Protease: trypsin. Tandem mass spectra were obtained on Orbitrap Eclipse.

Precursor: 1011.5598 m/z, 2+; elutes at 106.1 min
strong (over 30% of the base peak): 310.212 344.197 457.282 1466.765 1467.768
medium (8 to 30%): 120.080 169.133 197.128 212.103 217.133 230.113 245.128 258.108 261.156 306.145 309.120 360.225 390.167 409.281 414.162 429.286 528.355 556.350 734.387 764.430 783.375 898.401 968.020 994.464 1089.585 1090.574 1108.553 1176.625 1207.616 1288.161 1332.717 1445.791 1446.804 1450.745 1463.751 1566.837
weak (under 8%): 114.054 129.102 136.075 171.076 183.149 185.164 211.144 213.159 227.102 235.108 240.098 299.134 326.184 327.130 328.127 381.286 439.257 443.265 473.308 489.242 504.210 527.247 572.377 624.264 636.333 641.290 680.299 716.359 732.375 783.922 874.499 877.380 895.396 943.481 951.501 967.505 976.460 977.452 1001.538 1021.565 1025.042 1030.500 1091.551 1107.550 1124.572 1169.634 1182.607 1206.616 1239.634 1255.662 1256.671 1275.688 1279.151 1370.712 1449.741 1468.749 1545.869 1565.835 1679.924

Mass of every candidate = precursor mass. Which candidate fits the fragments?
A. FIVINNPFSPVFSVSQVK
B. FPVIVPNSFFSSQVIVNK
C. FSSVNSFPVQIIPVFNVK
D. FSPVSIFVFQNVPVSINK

B (FPVIVPNSFFSSQVIVNK).

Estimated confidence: 99%
Peak identities:
261.156 y2 +NK
360.225 y3 +V
473.308 y4 +I
572.377 y5 +V
874.499 y8 +SSQ
1021.565 y9 +F
1255.662 y11 +SF
1466.765 y13 +PN
1565.835 y14 +V
245.128 b2 +FP
344.197 b3 +V
457.282 b4 +I
556.350 b5 +V
1001.538 b9
1450.745 b13
129.102 y1-H2O
1449.741 y13-NH3
326.184 b3-H2O
217.133 a2
429.286 a4
528.355 a5
299.134 int(PNS)
310.212 int(PVI)
409.281 int(PVIV)
120.080 immonium F
1256.671 y11 isotope
Further peaks fit a co-eluting peptide: YAAISQDNGLVPIVEPEILLDGEHGIDR (3+, m/z 1011.85): b2 235.108, b3 306.145, y7 783.375, y8 898.401, y10 1124.572, y13 1463.751